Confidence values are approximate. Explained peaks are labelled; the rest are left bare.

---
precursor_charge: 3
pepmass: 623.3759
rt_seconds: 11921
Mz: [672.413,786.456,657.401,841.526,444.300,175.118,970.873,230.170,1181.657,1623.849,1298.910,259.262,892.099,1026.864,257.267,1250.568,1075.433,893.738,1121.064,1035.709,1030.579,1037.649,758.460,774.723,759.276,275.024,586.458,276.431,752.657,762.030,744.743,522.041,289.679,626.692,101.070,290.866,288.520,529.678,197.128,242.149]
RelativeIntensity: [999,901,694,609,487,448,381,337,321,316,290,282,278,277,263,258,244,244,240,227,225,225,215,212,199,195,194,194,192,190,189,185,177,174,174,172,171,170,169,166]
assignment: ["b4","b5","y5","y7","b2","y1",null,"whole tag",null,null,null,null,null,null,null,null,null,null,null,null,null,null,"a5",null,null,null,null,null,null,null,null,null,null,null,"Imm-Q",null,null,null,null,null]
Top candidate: (tmt)-LTIDNLQAILQQIR [fairly confident, 90%]
Modified residues: a TMT 6/10/11-plex tag on the N-terminus; Elemental formula: C80[13C]4H147N22[15N]O24; Bond coverage: 6 of 13; Protein's organism: Mytilus galloprovincialis; Residues the ladder does not order: L1-T2, I3-D4, L6-Q7, A8-I9, L10-I13

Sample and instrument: Sample origin: Mytilus galloprovincialis. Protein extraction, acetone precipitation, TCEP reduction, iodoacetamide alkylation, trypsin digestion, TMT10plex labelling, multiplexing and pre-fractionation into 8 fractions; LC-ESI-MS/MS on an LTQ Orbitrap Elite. The enzyme used for digestion was trypsin. The peptides were measured on LTQ Orbitrap Elite.